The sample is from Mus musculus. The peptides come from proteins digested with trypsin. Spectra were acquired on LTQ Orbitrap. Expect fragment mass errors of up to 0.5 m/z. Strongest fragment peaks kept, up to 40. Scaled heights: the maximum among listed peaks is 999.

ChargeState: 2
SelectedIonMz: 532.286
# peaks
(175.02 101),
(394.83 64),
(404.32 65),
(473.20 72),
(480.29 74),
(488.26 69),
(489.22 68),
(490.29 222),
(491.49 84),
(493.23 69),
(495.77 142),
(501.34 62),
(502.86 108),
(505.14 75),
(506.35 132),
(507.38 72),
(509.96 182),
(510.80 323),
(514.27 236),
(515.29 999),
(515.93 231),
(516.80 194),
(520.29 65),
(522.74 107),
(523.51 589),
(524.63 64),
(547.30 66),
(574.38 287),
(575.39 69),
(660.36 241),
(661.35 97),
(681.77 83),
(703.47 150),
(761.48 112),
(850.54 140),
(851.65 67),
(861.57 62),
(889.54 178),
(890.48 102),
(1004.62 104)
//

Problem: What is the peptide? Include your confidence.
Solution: {"[Carbamidomethyl]-RFEGLTQR": 0.85, "something else": 0.15}

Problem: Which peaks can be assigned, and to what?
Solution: y3 (404.32); b3-NH3 (473.20); b3 (490.29); b3 isotope (491.49); precursor-H2O++ (523.51); b4 (547.30); y5 (574.38); y5 isotope (575.39); b5 (660.36); b5 isotope (661.35); y6 (703.47); b6 (761.48); y7 (850.54); y7 isotope (851.65); a7 (861.57); b7 (889.54); b7 isotope (890.48)

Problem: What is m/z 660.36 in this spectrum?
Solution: Ion b5 is the peak at m/z 660.36: the first 5 residues (RFEGL), charge 1+.

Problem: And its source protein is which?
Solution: Serine/threonine-protein kinase 38-like (Stk38l, Q7TSE6), residues 445 to 452.

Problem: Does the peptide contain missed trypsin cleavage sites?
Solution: The count is 1, after R1.